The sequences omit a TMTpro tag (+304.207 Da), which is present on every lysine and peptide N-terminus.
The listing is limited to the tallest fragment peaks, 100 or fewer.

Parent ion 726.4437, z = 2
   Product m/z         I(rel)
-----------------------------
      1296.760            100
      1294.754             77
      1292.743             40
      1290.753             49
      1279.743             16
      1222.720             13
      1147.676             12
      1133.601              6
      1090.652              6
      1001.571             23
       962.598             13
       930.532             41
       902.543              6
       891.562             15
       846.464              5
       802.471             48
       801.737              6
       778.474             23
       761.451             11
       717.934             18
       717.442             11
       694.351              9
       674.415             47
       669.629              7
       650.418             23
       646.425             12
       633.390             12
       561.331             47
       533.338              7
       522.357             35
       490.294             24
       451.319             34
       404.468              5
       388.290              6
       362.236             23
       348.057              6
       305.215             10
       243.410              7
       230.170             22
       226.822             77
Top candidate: GQALQQAK (secure, 99%)
Cleavages seen: 7 of 7
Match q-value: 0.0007
Observed mass: 1450.873 Da
Specificity: one end was not made by the enzyme
Order not shown by the fragments: none
Explained peaks: y_1 451.319, y_2 522.357, y_3 650.418, y_4 778.474, y_5 891.562, y_6 962.598, y_7 1090.652, b_1 362.236, b_2 490.294, b_3 561.331, b_4 674.415, b_5 802.471, b_6 930.532, b_7 1001.571, y_3-NH3 633.390, y_4-NH3 761.451, a_3 533.338, a_4 646.425, a_6 902.543, parent-H2O^2+ 717.442, parent-NH3^2+ 717.934, tag ion 305.215

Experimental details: Digestion was done with trypsin. Tandem mass spectra were obtained on Orbitrap Fusion Lumos.